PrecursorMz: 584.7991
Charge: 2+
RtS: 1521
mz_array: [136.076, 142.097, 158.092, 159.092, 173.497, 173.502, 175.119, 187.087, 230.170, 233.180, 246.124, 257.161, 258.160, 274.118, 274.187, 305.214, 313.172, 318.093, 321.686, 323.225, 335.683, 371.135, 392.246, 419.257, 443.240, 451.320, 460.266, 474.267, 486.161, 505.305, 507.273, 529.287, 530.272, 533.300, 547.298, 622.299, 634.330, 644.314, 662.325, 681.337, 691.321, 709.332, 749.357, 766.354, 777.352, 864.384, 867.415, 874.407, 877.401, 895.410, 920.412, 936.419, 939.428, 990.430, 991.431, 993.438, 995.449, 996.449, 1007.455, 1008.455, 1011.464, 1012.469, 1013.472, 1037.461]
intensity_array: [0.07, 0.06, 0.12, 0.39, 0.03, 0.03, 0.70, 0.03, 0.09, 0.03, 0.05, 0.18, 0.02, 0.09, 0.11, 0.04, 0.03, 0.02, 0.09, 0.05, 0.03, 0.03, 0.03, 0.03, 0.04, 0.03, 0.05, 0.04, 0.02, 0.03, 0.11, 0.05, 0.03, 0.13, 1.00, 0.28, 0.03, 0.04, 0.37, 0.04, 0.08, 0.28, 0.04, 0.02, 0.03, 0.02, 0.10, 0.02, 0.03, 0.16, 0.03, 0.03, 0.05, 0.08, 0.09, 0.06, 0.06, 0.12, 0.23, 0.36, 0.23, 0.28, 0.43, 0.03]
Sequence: (+304.21)-DDSSWVR (confidence 99%)
Chemical formula: C44[13C]7H78N12[15N]2O17
Monoisotopic mass: 1167.5845 Da
Explained intensity: 54%
Backbone bonds with an ion: 6 of 6
Observed mass: 1167.584 Da
Order taken from the database: none
Annotation:
- 175.12: y1
- 274.19: y2
- 460.27: y3
- 547.30: y4
- 634.33: y5
- 749.36: y6
- 622.30: b3
- 709.33: b4
- 895.41: b5
- 158.09: y1-NH3
- 257.16: y2-NH3
- 443.24: y3-NH3
- 529.29: y4-H2O
- 530.27: y4-NH3
- 691.32: b4-H2O
- 877.40: b5-H2O
- 392.25: a1
- 507.27: a2
- 681.34: a4
- 867.42: a5
- 246.12: internal SW-CO
- 274.12: internal SW
- 159.09: Imm-W
- 305.21: whole tag

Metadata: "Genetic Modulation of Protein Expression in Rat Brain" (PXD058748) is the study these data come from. The material is from Rattus norvegicus. Experimental condition: material: whole brain. Proteolytic enzyme: trypsin. Precursors were fragmented using HCD; instrument: Orbitrap Fusion.